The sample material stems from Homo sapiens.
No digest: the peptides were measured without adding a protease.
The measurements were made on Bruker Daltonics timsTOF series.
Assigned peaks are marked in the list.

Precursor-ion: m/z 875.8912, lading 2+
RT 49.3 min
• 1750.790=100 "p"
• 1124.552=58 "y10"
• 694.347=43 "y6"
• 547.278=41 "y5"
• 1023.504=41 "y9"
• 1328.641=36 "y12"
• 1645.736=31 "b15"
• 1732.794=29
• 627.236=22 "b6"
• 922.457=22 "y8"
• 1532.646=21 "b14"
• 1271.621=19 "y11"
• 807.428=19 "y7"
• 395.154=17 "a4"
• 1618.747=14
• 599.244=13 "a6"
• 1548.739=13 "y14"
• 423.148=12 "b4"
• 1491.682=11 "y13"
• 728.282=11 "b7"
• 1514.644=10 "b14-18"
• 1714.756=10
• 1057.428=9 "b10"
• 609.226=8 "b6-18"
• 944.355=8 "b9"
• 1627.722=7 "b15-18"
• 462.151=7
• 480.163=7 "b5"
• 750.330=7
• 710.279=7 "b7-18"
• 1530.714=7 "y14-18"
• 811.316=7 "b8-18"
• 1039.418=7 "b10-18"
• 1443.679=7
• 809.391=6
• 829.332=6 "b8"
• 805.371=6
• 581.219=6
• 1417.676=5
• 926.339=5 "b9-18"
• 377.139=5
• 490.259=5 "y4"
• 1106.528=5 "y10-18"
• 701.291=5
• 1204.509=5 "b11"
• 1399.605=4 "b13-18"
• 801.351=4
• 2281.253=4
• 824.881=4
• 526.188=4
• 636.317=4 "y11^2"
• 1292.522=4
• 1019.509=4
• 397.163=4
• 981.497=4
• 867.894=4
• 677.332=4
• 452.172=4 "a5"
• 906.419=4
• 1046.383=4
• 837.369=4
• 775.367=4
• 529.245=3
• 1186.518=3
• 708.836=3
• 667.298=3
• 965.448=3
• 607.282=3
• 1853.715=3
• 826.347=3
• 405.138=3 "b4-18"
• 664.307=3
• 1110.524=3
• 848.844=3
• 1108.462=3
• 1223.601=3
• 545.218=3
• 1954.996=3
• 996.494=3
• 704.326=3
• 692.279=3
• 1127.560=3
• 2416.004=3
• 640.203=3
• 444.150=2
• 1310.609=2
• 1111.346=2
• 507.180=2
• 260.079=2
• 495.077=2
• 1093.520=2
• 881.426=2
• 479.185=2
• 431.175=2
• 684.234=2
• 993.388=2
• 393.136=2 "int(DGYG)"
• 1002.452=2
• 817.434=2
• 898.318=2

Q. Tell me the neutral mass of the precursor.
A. Computed: 1749.768 Da. Method: (m/z − 1.00728) × 2.

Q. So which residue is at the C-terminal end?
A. Serine, symbol S.

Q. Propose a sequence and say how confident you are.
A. SDGYGFTTDLFGRDLS
How sure: very strong, 99%